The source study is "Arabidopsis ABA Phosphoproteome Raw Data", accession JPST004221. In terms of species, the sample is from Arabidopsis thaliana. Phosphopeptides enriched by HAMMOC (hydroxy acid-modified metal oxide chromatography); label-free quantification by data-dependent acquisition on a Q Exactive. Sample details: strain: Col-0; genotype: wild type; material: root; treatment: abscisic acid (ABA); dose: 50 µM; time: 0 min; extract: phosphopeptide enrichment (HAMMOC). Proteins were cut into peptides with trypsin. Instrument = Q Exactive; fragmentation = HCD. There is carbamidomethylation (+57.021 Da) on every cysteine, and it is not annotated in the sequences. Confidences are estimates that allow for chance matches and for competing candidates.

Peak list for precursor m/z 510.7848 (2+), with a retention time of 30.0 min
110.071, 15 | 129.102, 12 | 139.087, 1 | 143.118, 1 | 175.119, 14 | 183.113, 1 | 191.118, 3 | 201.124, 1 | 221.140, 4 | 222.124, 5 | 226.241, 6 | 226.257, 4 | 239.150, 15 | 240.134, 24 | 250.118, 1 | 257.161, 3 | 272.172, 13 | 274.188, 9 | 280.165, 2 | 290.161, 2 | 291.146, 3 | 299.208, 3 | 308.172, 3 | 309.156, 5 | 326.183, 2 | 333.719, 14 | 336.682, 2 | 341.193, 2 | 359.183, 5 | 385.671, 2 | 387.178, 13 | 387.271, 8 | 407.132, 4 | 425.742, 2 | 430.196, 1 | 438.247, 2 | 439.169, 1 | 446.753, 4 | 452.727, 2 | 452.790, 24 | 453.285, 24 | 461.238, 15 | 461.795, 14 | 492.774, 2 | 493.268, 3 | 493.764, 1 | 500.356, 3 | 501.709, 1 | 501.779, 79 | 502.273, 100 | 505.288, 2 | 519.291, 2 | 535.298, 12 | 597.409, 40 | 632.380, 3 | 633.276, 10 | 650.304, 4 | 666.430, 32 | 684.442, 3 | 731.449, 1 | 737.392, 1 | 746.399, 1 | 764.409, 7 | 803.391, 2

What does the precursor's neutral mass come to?
Taking the proton mass 1.00728 off the m/z and then multiplying by 2 gives 1019.555 Da.

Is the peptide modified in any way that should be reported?
Yes - phosphorylation on S3.

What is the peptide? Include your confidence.
QKS(+79.97)PLLVR 0.99

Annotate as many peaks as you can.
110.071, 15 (none) | 129.102, 12 (none) | 139.087, 1 (none) | 143.118, 1 (none) | 175.119, 14 (y1) | 183.113, 1 (none) | 191.118, 3 (none) | 201.124, 1 (none) | 221.140, 4 (none) | 222.124, 5 (none) | 226.241, 6 (none) | 226.257, 4 (none) | 239.150, 15 (b2-H2O) | 240.134, 24 (b2-NH3) | 250.118, 1 (none) | 257.161, 3 (b2) | 272.172, 13 (none) | 274.188, 9 (y2) | 280.165, 2 (none) | 290.161, 2 (none) | 291.146, 3 (none) | 299.208, 3 (y5^2) | 308.172, 3 (none) | 309.156, 5 (none) | 326.183, 2 (b3-H3PO4) | 333.719, 14 (y6-H3PO4^2) | 336.682, 2 (none) | 341.193, 2 (none) | 359.183, 5 (none) | 385.671, 2 (none) | 387.178, 13 (none) | 387.271, 8 (y3) | 407.132, 4 (b3-NH3) | 425.742, 2 (none) | 430.196, 1 (none) | 438.247, 2 (none) | 439.169, 1 (none) | 446.753, 4 (y7^2) | 452.727, 2 (none) | 452.790, 24 (none) | 453.285, 24 (none) | 461.238, 15 (none) | 461.795, 14 (precursor-H3PO4^2) | 492.774, 2 (none) | 493.268, 3 (none) | 493.764, 1 (none) | 500.356, 3 (y4) | 501.709, 1 (none) | 501.779, 79 (precursor-H2O^2) | 502.273, 100 (precursor-NH3^2) | 505.288, 2 (none) | 519.291, 2 (none) | 535.298, 12 (none) | 597.409, 40 (y5) | 632.380, 3 (none) | 633.276, 10 (none) | 650.304, 4 (none) | 666.430, 32 (y6-H3PO4) | 684.442, 3 (none) | 731.449, 1 (none) | 737.392, 1 (none) | 746.399, 1 (y6-H2O) | 764.409, 7 (y6) | 803.391, 2 (none)

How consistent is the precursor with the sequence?
With a calculated m/z of 510.7837, the error comes to +2.1 ppm.

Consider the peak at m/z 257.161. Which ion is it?
That's b2 at m/z 257.161, in other words the first 2 residues (QK), charge 1+.

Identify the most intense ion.
The identity of the m/z 502.273 peak is precursor-NH3^2: the whole peptide after loss of ammonia.

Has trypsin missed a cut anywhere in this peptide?
1 left uncut: after K2.